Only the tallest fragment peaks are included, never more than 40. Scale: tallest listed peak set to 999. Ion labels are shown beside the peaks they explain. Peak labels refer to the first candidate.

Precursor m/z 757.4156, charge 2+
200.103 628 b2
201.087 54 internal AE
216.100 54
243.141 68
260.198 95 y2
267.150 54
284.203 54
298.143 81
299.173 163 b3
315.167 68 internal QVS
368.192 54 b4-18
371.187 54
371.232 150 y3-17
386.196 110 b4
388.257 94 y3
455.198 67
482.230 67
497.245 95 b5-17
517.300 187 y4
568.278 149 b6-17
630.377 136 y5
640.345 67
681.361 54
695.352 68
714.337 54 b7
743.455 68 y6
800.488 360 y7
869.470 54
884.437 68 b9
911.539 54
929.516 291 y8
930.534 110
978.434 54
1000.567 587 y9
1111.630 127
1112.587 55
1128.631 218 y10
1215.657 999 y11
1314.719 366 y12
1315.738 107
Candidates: {"AQVSQAEGLLEQLK": "firm"}
PTMs: none
Monoisotopic mass: 1512.8148 Da
Backbone bonds with an ion: 11 of 13
Order not fixed by the main ion series: A1-Q2, L13-K14

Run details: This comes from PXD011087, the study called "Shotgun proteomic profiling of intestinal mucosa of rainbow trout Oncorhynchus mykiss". Sample source (organism): Oncorhynchus mykiss. Experimental condition: material: posterior intestinal mucosa; treatment: Yersinia ruckeri biotype 2 (A7959-11) bath exposure; time: 3 days post exposure; extract: FASP tryptic digest. Digested with trypsin. MS used: TripleTOF 5600.